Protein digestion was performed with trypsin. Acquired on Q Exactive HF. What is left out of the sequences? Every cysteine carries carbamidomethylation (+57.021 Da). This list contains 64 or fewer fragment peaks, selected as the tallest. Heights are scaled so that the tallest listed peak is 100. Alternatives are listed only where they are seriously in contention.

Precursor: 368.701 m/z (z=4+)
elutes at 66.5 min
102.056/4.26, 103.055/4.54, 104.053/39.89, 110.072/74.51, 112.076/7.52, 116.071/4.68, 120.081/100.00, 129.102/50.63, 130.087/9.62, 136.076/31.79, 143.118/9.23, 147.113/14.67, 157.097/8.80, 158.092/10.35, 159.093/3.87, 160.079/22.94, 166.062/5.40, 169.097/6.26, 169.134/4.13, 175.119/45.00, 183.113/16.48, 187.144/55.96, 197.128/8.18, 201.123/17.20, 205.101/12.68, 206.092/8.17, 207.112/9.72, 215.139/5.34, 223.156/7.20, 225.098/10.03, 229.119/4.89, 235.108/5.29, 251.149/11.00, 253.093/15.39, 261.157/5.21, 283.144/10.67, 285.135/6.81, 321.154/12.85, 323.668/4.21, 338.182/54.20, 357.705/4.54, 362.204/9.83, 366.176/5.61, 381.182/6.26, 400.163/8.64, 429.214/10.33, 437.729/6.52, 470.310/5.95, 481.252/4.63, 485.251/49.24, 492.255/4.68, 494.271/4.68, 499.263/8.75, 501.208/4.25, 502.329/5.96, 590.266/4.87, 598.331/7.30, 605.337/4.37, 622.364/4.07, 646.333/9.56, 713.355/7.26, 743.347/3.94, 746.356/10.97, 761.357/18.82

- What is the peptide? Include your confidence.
  KGVSHLHDIFYR
Probability correct: 99%

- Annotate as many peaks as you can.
  175.119 y1, 338.182 y2, 485.251 y3, 598.331 y4, 713.355 y5, 622.364 b6, 437.729 b8^2, 494.271 b9^2, 158.092 y1-NH3, 321.154 y2-NH3, 169.097 b2-NH3, 492.255 b5-NH3, 605.337 b6-NH3, 429.214 b8-NH3^2, 129.102 int(GV-CO), 157.097 int(GV), 201.123 int(DI-CO), 223.156 int(HL-CO), 225.098 int(SH), 229.119 int(DI), 251.149 int(HL), 253.093 int(HD), 366.176 int(LHD), 110.072 imm(H), 120.081 imm(F), 136.076 imm(Y)
Probably co-isolated: MTLDFHTNK (3+), giving 147.113 y1, 261.157 y2, 362.204 y3, 499.263 y4, 646.333 y5, 761.357 y6